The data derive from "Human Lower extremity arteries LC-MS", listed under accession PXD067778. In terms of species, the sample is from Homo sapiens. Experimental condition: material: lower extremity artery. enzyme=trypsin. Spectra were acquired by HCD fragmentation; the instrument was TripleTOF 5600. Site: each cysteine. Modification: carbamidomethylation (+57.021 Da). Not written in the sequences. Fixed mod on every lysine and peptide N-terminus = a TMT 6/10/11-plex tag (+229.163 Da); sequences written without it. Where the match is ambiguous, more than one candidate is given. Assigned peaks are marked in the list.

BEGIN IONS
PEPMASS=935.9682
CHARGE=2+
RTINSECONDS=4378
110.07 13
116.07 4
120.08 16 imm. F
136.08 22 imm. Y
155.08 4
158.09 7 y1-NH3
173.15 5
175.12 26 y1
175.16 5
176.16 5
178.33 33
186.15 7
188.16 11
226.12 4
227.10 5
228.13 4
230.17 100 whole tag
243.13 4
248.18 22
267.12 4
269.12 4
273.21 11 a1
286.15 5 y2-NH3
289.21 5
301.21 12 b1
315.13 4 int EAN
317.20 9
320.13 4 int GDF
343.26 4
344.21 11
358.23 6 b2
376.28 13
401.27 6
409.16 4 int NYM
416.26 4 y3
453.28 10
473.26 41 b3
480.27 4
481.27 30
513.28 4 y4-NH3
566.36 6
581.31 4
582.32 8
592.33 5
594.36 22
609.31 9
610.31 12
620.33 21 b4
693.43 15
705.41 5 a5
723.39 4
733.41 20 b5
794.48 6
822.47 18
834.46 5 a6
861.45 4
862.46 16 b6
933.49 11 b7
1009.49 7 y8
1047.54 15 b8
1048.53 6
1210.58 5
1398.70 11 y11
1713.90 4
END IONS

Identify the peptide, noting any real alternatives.
1. AGDFLEANYMNLQR	99%

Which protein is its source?
Complement C3 (C3, P01024), residues 1172 to 1185.